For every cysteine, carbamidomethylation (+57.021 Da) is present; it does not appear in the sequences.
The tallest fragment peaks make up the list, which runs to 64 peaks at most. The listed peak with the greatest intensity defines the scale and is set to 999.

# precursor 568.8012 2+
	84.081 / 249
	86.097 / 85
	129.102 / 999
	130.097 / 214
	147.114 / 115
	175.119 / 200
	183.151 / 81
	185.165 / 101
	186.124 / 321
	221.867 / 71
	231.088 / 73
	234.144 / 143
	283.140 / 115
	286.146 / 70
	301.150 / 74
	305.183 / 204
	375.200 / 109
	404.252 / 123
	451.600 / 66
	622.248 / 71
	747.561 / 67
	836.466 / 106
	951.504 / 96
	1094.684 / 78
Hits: {"GKDFGEVVASK": 0.99}
Formula: C50H81N13O17
Mass error: +0.4 ppm
Intensity explained: 64%
Cleavages seen: 6 of 10
Precursor neutral mass: 1135.588 Da
Order taken from the database: G1-K2, F4-V7
Peak identities:
| m/z | ion |
|---|---|
| 147.114 | y(1) |
| 234.144 | y(2) |
| 305.183 | y(3) |
| 404.252 | y(4) |
| 836.466 | y(8) |
| 186.124 | b(2) |
| 301.150 | b(3) |
| 129.102 | y(1)-H2O |
| 283.140 | b(3)-H2O |
| 84.081 | imm K-NH3 |

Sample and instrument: The biological source of the sample is Streptococcus pneumoniae TIGR4. Recorded for this sample: strain: TIGR4; material: purified 70S ribosome; extract: in-gel trypsin digest, three gel slices. Proteins were proteolysed with trypsin. Note that the instrument was Q Exactive HF.